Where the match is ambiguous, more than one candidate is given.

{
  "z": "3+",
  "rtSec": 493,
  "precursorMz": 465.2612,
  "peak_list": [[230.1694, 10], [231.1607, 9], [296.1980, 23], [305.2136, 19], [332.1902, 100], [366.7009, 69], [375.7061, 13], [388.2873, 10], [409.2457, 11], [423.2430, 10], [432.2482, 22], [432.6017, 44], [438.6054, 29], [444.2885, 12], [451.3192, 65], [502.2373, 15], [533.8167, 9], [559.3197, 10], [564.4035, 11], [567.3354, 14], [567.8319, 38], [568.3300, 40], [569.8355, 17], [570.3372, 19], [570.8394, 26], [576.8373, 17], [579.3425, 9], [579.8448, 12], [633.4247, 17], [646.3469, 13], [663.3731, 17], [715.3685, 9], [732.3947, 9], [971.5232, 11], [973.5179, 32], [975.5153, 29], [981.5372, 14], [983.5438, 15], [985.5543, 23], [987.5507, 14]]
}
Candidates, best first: {"(ac)-MSLQVLNDK(tmtpro)": "90%"}
Mods: acetylation on the N-terminus and a TMTpro tag on K9 | Mass error: +0.7 ppm | Explained intensity: 26% | Cleavages seen: 3 of 8 | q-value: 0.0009 | Residues the ladder does not order: M1-S2, L3-Q4, V5-D8
Fragment annotation:
tag ion	305.2136
y3-NH3 2+	332.1902
y1	451.3192
b4	502.2373
y7 2+	567.3354
y3-NH3	663.3731

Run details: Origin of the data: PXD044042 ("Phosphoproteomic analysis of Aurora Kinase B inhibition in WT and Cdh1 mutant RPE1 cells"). Organism of origin: Homo sapiens. Experimental condition: strain: RPE1; material: cells; tmt mix: wild type and Cdh1 mutant, barasertib and untreated. The proteins were cleaved with trypsin. Instrument used: Orbitrap Eclipse. Fragmentation used: HCD.